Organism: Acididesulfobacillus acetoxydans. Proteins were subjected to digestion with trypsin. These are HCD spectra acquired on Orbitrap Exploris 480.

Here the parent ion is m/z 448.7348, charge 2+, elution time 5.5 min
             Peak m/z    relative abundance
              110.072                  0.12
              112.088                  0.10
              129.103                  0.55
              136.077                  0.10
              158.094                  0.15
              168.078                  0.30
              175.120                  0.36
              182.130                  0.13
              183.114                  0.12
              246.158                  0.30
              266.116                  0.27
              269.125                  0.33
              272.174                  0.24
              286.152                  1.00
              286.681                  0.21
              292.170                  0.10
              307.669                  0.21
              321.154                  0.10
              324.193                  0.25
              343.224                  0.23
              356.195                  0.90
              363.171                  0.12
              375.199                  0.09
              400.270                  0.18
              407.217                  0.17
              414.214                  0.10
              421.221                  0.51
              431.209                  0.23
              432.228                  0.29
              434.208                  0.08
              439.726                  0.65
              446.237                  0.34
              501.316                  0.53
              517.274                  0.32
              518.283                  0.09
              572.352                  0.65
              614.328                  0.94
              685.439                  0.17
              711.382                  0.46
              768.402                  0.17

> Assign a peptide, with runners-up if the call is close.
QGPPAAEAR
How sure: 99%

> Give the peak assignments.
614.328,y(6)
356.195,y(7)^2+
439.726,parent-H2O^2+
711.382,y(7)
175.120,y(1)
446.237,y(4)
517.274,y(5)
168.078,b(2)-H2O
246.158,y(2)
266.116,b(3)-NH3
307.669,y(6)^2+
768.402,y(8)
158.094,a(2)
363.171,b(4)-NH3
112.088,imm. R-NH3
375.199,y(3)
434.208,b(5)-NH3